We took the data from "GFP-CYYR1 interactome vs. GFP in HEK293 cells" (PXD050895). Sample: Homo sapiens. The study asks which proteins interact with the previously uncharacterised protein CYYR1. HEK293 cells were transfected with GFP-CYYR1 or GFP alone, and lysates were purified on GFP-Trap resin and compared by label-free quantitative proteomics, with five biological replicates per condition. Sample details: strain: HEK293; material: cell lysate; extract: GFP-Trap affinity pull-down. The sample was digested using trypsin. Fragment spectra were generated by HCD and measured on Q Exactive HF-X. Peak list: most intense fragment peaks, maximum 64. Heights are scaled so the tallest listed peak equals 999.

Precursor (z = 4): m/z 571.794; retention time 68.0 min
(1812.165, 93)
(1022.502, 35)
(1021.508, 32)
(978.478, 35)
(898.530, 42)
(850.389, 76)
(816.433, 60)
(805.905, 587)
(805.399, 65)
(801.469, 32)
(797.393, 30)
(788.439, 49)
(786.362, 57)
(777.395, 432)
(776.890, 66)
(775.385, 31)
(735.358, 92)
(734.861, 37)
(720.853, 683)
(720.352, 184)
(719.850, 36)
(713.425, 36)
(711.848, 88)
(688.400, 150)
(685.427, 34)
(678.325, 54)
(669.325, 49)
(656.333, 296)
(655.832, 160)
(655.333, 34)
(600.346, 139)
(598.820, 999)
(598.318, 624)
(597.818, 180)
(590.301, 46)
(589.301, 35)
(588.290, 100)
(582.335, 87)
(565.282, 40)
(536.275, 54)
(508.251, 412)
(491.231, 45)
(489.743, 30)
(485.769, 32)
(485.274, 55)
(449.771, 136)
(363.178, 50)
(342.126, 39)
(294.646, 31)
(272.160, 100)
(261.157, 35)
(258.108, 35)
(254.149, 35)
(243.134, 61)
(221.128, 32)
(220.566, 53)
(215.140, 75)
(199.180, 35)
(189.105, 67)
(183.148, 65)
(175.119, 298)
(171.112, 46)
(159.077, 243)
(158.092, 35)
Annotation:
y1 175.119
y3 363.178
y4 491.231
y5 588.290
y5++ 294.646
y6 735.358
y7 850.389
y8 978.478
y8++ 489.743
y11++ 678.325
y12++ 734.861
y13++ 786.362
b6 600.346
b7 713.425
b8 816.433
y1-NH3 158.092
y11-H2O++ 669.325
b6-H2O 582.335
a7 685.427
a8 788.439
Match: LRTAGTICLETFKDFPQMGR
Confidence in the match: 99%
Close rivals: nothing close
Mods: none
Explained intensity: 17%
Precursor neutral mass: 2283.147 Da